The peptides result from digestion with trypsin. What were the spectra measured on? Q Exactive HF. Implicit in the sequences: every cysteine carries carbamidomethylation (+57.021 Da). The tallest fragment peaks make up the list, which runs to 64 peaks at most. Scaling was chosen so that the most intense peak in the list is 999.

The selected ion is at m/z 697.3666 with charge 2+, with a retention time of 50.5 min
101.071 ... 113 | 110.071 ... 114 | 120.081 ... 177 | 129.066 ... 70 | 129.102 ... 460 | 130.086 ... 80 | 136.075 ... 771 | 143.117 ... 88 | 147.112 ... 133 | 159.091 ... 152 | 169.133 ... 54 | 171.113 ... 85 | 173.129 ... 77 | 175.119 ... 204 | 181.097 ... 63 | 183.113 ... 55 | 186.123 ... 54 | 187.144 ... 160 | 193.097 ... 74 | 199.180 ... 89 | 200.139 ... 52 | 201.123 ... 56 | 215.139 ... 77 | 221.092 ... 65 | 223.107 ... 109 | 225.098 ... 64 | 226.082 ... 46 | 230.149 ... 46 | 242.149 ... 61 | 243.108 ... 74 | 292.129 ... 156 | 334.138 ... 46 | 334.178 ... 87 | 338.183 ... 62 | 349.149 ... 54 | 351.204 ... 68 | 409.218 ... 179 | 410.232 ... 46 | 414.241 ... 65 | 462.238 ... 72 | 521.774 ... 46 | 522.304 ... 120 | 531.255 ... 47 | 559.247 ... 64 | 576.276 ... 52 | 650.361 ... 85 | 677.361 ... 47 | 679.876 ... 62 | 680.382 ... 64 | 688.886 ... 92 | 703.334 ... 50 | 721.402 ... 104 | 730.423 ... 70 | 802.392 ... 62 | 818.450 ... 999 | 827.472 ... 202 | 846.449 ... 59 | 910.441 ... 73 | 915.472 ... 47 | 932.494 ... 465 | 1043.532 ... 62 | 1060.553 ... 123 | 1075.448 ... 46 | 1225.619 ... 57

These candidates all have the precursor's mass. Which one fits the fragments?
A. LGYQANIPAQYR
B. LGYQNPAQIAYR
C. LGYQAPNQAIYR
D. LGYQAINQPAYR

B, peptide LGYQNPAQIAYR. Matched b and y ions by option: 7 for A, 13 for B, 9 for C and 8 for D.

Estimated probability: 0.99
Ions assigned: 101.071 is Imm-Q; 136.075 is Imm-Y; 143.117 is a2; 171.113 is b2; 175.119 is y1; 193.097 is int GY-28; 221.092 is int GY; 242.149 is int QI; 243.108 is int QN; 292.129 is int YQ; 334.178 is b3; 338.183 is y2; 349.149 is int GYQ; 409.218 is y3; 462.238 is b4; 522.304 is y4; 559.247 is b5-17; 576.276 is b5; 650.361 is y5; 721.402 is y6; 818.450 is y7; 915.472 is y8-17; 932.494 is y8; 1043.532 is y9-17; 1060.553 is y9